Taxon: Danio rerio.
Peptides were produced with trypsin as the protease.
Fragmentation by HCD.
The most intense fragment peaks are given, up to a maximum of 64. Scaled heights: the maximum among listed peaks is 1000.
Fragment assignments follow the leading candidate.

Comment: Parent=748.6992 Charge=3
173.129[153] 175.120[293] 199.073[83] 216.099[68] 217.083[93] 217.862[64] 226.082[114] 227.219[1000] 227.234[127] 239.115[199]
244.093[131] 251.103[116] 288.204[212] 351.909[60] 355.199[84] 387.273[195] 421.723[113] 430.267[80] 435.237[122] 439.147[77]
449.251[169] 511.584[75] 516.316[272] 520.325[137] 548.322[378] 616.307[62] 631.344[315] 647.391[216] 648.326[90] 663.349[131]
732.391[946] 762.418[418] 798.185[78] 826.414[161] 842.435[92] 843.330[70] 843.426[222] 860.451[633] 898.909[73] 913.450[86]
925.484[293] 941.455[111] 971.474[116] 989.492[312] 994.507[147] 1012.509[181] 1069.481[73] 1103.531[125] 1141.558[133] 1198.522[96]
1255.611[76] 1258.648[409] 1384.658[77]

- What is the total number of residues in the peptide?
  The peptide is 19 residues long.

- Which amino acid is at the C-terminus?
  That is arginine (R).

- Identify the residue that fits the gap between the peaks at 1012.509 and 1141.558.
  The gap is 129.049, which matches glutamate (E), residue mass 129.043.

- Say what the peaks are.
  y1 +R (175.12), y2 +L (288.20), y3 +V (387.27), y4 +E (516.32), y5 +D (631.34), y6 +T (732.39), y7 +Q (860.45), y8 +E (989.49), y9 +N (1103.53), b4 (435.24), b5 +I (548.32), b6 +V (647.39), b7 +D (762.42), b8 +Y (925.48), b9 +S (1012.51), b10 +E (1141.56), b11 +N (1255.61), y7-H2O (842.44), y7-NH3 (843.43), y7-H2O++ (421.72), b9-H2O (994.51), a5 (520.33), SE-H2O internal (199.07), EN-CO internal (216.10), SE internal (217.08), EN-H2O internal (226.08), TH internal (239.12), EN internal (244.09), YS internal (251.10), PTHI internal (449.25), PTHIVD internal (663.35)

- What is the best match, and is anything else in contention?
  VPTHIVDYSENEQTDEVLR, probability 0.99

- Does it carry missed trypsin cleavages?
  None present.

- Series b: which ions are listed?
  b4, b5, b6, b7, b8, b9, b10 and b11.

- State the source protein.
  Mitochondrial Rho GTPase 2 (rhot2, Q32LU1), residues 51 to 69.